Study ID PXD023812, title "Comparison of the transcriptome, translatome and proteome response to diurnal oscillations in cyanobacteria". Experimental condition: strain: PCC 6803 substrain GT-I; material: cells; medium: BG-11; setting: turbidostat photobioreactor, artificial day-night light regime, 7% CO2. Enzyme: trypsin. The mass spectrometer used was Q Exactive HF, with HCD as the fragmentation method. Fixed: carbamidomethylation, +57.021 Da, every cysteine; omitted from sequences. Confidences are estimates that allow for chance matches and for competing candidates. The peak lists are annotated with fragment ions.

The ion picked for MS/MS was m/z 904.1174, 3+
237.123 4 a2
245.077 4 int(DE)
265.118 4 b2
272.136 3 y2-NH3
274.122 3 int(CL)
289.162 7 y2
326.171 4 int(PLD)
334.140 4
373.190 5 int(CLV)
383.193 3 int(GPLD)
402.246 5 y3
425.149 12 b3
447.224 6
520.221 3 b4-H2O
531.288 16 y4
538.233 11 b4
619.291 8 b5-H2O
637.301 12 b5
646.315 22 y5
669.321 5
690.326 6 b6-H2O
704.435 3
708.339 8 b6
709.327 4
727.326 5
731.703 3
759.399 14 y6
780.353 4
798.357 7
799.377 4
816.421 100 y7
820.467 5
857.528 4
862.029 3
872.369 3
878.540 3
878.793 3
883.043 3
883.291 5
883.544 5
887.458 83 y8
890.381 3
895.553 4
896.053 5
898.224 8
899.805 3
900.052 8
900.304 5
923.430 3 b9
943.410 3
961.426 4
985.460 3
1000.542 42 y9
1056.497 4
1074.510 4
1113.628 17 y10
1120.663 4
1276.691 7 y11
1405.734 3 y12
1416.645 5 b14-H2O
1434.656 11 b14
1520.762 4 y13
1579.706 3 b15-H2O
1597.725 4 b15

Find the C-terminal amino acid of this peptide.
That is arginine (R).

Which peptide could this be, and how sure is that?
TYCLVAGGTGPLDEYLIAGIDEINR (prob. 99%)